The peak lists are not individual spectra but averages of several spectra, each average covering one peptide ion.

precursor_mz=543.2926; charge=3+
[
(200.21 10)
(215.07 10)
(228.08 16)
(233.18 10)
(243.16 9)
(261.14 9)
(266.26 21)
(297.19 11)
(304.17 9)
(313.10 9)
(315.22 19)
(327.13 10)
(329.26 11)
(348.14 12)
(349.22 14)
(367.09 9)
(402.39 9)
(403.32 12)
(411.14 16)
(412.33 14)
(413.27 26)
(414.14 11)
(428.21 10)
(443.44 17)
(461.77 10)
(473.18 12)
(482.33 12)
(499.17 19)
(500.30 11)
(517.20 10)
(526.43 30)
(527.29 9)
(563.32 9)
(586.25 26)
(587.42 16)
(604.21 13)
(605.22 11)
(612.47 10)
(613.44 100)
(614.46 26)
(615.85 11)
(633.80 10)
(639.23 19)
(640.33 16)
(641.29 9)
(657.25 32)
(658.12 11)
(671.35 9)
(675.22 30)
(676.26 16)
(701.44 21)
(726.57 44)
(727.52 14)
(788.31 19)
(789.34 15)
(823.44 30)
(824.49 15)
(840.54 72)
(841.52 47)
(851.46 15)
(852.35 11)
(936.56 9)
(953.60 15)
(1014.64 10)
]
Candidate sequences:
* N[+0.9840]SQGESALNLSLFL[+6.0201]K - very strong
Mods: deamidation on N1 and a heavy SILAC label on L14; Bonds covered: 9 of 14; Order not fixed by the main ion series: N1-E5, L14-K15
Marked peaks: 266.26 (y2), 413.27 (y3), 526.43 (y4), 613.44 (y5), 726.57 (y6), 840.54 (y7), 953.60 (y8), 517.20 (b5), 604.21 (b6), 675.22 (b7), 788.31 (b8), 313.10 (b3-H2O), 586.25 (b6-H2O), 657.25 (b7-H2O), 329.26 (b7-H2O(2+)), 527.29 (y4 13C), 614.46 (y5 13C), 658.12 (b7-H2O 13C), 676.26 (b7 13C), 727.52 (y6 13C), 841.52 (y7 13C)

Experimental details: The sample originates from Escherichia coli. Peptide fragmentation: HCD. Expect fragment mass errors of up to 0.5 m/z.